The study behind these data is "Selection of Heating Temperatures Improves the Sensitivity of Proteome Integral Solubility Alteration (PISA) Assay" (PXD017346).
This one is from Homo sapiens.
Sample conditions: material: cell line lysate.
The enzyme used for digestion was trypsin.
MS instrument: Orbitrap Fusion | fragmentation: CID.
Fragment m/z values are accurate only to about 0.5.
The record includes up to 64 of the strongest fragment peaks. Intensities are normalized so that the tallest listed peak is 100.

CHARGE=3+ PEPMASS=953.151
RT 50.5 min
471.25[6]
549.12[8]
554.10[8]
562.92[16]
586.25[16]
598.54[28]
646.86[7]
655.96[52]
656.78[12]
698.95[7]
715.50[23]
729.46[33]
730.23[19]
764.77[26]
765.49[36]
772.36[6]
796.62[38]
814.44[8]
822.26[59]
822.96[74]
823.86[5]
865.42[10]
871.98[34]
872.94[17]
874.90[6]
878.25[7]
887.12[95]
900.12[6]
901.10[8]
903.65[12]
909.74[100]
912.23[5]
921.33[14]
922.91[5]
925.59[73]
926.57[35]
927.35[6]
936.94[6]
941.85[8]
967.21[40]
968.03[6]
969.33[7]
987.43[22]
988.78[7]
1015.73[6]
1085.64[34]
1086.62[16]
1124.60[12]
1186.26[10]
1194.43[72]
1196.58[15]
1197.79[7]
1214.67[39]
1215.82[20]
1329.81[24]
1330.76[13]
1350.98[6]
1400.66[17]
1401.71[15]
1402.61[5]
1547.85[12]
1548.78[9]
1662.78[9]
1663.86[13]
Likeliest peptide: [+229.1629]-AWVWNTHADFADEC[+57.0215]PK[+229.1629]PELL
Est. probability: 99%
Other candidates: nothing close
Chemical formula: C126[13C]8H195N29[15N]2O36S | Monoisotopic mass: 2856.4311 Da | Bonds covered: 16 of 19 | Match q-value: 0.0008 | Observed mass: 2856.431 Da
Annotation: y4 at 471.25, b7++ at 562.92, b3 at 586.25, b8++ at 598.54, b9++ at 655.96, b10++ at 729.46, b11++ at 764.77, b4 at 772.36, b16+++ at 796.62, b12++ at 822.26, b18+++ at 871.98, b13++ at 887.12, b19+++ at 909.74, y6 at 925.59, y6 isotope at 926.57, b14++ at 967.21, b6 at 987.43, b15++ at 1015.73, y7 at 1085.64, y7 isotope at 1086.62, b7 at 1124.60, y18++ at 1186.26, b16++ at 1194.43, y8-H2O at 1196.58, y8 at 1214.67, y8 isotope at 1215.82, y9 at 1329.81, y9 isotope at 1330.76, y10 at 1400.66, y10 isotope at 1401.71, y11 at 1547.85, y11 isotope at 1548.78, y12 at 1662.78